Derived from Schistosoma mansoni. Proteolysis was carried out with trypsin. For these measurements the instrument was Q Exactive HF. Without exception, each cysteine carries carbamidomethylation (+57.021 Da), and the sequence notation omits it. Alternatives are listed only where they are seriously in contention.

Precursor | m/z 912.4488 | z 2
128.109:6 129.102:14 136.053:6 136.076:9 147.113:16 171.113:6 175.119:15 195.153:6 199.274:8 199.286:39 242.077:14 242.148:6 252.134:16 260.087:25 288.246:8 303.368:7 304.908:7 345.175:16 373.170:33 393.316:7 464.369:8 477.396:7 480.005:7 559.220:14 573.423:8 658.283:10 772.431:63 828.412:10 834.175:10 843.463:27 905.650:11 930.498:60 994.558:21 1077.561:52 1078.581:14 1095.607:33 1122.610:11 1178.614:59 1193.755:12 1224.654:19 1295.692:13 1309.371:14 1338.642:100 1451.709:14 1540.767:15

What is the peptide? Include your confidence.
  GSDLICTFSAPVTVSNR [almost certain, 99%]

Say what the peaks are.
1338.642 [y12] | 772.431 [y7] | 930.498 [y9] | 1178.614 [y11] | 1077.561 [y10] | 373.170 [b4] | 843.463 [y8] | 260.087 [b3] | 345.175 [a4] | 175.119 [y1] | 242.077 [b3-H2O]

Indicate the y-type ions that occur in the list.
y1, y7, y8, y9, y10, y11 and y12.

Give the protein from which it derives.
Transcription factor Pcc1 (G4LYV2), residues 58 to 74.

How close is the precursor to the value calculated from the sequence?
The error is -2.9 ppm relative to the theoretical m/z of 912.4515.